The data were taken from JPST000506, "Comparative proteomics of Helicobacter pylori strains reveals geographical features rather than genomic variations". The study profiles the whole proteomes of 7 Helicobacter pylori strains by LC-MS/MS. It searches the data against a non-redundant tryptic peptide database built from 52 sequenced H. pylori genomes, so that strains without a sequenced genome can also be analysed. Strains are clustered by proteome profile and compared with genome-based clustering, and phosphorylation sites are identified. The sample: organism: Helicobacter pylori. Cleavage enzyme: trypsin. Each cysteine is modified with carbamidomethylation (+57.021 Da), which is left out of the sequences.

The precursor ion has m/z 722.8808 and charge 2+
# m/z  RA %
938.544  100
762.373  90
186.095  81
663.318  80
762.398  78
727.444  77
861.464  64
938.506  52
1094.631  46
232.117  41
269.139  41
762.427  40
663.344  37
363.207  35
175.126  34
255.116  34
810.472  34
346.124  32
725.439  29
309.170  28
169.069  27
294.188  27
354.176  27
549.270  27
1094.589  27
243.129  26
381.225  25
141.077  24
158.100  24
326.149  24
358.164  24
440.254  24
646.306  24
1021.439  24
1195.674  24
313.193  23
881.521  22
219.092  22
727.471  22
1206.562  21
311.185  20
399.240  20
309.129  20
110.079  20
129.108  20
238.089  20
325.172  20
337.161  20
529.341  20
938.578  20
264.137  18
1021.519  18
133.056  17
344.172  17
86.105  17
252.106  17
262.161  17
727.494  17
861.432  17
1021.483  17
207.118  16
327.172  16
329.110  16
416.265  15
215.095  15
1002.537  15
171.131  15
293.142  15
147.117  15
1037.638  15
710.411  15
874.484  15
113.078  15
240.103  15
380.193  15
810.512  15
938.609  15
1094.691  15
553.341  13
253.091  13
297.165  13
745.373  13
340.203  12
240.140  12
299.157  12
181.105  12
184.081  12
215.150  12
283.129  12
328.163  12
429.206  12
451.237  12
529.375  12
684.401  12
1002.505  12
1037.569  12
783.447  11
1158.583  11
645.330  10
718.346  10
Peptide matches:
  NATGVGAM[+15.9949]PTIQIR, 0.90
Modifications: oxidation on M8 | Share of listed intensity explained: 16% | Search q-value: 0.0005 | Measured neutral mass: 1443.747 Da
Peak labels: y9-64 938.544, y6 727.444, y11-64 1094.631, b4-18 326.149, y12-64 1195.674, y8-64 881.521, y3-17 399.240, y4 529.341, y3 416.265, y9 1002.537, y6-17 710.411, y7 874.484